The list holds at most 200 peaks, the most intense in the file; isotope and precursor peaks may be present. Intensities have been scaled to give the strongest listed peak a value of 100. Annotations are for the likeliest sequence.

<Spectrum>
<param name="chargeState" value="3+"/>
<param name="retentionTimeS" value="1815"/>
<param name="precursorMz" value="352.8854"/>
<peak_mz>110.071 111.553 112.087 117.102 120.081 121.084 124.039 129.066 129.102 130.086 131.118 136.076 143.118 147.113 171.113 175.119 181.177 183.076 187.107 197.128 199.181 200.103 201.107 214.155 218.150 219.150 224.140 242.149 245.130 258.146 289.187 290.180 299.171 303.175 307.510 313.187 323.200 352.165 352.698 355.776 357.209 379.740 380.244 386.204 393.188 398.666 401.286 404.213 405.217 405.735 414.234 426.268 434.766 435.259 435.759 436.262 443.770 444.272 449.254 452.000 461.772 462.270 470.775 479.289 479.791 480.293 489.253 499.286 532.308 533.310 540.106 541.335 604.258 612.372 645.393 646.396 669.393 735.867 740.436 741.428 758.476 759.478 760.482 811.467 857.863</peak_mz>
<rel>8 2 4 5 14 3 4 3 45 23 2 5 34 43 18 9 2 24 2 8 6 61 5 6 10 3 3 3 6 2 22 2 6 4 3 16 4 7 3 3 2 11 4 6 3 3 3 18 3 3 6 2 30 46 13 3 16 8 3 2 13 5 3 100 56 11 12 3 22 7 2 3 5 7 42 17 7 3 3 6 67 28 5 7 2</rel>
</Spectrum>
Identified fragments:
mz,ion
147.11,y1+ +K
218.15,y2+ +A
289.19,y3+ +A
404.21,y4+ +D
532.31,y5+ +K
645.39,y6+ +L
323.20,y6++
758.48,y7+ +L
379.74,y7++
443.77,y8++ +Q
479.29,y9++ +A
171.11,b2+ +VA
299.17,b3+ +Q
129.10,y1-H2O+
130.09,y1-NH3+
386.20,y4-H2O+
258.15,y5-NH3++
434.77,y8-H2O++
435.26,y8-NH3++
470.78,y9-NH3++
143.12,a2+
200.10,AQ internal
214.16,QL-CO internal
242.15,QL internal
313.19,AQL internal
426.27,AQLL internal
201.11,AQ internal isotope
380.24,y7++ isotope
405.22,y4+ isotope
435.76,y8-NH3++ isotope
436.26,y8-NH3++ 2nd isotope
444.27,y8++ isotope
479.79,y9++ isotope
480.29,y9++ 2nd isotope
533.31,y5+ isotope
646.40,y6+ isotope
759.48,y7+ isotope
760.48,y7+ 2nd isotope
Peptide: VAQLLKDAAK
Match probability: 99%
Monoisotopic mass: 1055.6339 Da; Backbone bonds with an ion: 9 of 9; Protein: Small ribosomal subunit protein bS16 (rpsP, Q9HXP9); Protein positions: 71-80; Taxon: Pseudomonas aeruginosa

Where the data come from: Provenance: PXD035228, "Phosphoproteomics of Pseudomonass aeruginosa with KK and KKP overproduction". Derived from Pseudomonas aeruginosa PAO1. Conditions of this sample: strain: PAO1; genotype: overexpression of pfkA-pfkB-pfpC (KKP) from pHERD20T; treatment: L-arabinose induction; medium: LB with ampicillin. Proteolytic enzyme: trypsin. Instrument: Q Exactive HF, HCD.